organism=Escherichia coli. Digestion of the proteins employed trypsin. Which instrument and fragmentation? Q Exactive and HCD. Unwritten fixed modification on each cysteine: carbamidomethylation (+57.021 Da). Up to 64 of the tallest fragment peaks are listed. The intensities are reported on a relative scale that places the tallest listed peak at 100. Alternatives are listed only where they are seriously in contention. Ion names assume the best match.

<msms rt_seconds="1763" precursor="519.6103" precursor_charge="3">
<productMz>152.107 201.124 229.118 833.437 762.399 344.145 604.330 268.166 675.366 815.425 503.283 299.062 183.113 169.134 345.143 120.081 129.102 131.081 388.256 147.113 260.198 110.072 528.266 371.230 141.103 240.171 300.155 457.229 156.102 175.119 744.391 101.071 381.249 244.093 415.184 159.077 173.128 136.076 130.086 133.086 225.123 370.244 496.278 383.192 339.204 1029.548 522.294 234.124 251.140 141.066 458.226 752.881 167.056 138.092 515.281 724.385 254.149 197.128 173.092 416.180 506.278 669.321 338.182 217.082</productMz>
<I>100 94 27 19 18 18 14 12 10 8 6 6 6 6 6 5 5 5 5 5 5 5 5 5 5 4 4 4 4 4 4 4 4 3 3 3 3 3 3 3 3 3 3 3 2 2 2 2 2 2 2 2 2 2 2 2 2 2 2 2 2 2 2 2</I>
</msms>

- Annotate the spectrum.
  y1 +K = 147.11 | y2 +L = 260.20 | y3 +Q = 388.26 | y4 +D = 503.28 | y5 +T = 604.33 | y6 +A = 675.37 | y7 +S = 762.40 | y8 +A = 833.44 | y9 +K(cr) = 1029.55 | y9++ = 515.28 | b2 +DL = 229.12 | b3 +D = 344.15 | b4 +L = 457.23 | b5 +A = 528.27 | b6 +K(cr) = 724.39 | y1-H2O = 129.10 | y1-NH3 = 130.09 | y3-H2O = 370.24 | y3-NH3 = 371.23 | y7-H2O = 744.39 | y8-H2O = 815.43 | y9-H2O++ = 506.28 | a2 = 201.12 | internal AS-CO = 131.08 | internal AS-H2O = 141.07 | internal AS = 159.08 | internal AT = 173.09 | internal TD = 217.08 | internal AK(cr)-CO = 240.17 | internal DQ = 244.09 | internal AK(cr) = 268.17 | internal DLA = 300.16 | internal AK(cr)A = 339.20 | internal TDQ = 345.14 | internal LAK(cr) = 381.25 | internal ATDQ = 416.18 | internal TDQL = 458.23 | internal DLAK(cr) = 496.28 | Q immonium = 101.07

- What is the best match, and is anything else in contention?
  DLDLAK(cr)ASATDQLK
Confidence in the match: 0.99

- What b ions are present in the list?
  b2, b3, b4, b5 and b6.

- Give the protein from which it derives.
  ATP synthase subunit b (atpF, P0ABA2), residues 53 to 66.

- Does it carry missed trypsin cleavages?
  No site was missed.

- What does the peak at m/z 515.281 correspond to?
  The ion at m/z 515.281 is y9++, corresponding to the last 9 residues (KASATDQLK), charge 2+.